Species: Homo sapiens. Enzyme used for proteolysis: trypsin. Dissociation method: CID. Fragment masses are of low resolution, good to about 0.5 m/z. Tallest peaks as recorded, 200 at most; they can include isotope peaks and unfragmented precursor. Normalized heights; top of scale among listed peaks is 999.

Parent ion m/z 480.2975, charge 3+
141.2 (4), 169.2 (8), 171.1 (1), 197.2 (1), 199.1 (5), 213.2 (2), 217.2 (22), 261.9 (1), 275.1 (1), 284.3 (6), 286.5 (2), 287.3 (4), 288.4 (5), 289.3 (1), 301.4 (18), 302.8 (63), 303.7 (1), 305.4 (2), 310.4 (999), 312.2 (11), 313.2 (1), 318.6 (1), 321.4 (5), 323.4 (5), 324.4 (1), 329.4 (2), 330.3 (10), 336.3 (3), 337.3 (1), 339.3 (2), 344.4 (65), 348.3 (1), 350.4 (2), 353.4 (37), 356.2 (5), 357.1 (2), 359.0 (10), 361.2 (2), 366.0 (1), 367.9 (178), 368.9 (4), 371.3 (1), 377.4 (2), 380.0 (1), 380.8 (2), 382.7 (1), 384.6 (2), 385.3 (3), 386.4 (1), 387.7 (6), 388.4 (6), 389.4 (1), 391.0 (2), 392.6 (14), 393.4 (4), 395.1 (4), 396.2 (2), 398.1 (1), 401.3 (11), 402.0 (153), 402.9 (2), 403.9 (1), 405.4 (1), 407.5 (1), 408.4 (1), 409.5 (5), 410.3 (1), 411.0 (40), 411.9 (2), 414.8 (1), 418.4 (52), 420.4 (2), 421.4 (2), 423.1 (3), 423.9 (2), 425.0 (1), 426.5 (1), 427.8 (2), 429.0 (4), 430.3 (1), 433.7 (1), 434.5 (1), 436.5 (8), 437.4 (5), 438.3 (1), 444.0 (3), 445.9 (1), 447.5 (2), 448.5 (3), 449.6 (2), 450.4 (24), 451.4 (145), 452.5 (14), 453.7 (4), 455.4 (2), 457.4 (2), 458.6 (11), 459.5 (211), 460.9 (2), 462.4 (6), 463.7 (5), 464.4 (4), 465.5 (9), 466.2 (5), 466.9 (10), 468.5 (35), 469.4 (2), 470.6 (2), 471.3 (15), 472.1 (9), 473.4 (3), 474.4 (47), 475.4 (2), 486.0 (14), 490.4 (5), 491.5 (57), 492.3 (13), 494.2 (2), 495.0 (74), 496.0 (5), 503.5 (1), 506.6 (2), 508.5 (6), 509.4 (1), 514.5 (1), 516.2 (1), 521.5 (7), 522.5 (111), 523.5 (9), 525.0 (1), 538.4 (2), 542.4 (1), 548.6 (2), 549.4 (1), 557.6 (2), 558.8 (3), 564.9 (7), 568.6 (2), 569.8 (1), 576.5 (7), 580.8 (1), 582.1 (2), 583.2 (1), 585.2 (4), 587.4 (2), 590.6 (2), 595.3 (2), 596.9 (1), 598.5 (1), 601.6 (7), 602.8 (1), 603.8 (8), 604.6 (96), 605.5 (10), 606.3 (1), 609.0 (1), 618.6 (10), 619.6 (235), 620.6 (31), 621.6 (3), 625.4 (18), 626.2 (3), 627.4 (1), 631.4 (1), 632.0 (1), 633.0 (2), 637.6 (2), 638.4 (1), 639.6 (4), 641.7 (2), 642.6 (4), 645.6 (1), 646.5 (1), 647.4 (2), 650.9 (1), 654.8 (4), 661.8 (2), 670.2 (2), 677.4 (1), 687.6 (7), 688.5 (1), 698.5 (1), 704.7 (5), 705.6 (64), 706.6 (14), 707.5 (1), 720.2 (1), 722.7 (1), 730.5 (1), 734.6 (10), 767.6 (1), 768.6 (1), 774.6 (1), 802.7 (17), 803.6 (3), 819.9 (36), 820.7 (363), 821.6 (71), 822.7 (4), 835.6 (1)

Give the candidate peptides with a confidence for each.
#1 [TMTpro]-SVLTDPAK[TMTpro]: high, 99%

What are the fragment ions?
mz,ion
310.4,y3++
344.4,b4-H2O++
353.4,b4++
367.9,y4++
402.0,b5-H2O++
411.0,b5++
418.4,y5++
450.4,b6-H2O++
451.4,y1
452.5,y1 iso1
459.5,b6++
491.5,b2
492.3,b2 iso1
495.0,b7++
522.5,y2
523.5,y2 iso1
604.6,b3
605.5,b3 iso1
619.6,y3
620.6,y3 iso1
705.6,b4
706.6,b4 iso1
820.7,b5
821.6,b5 iso1

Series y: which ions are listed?
y1, y2, y3, y4 and y5.

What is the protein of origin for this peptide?
Lysine-specific demethylase 3A (KDM3A, Q9Y4C1), residues 512 to 519.

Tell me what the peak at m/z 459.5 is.
m/z 459.5 is labelled b6++, which refers to the first 6 residues (SVLTDP), charge 2+.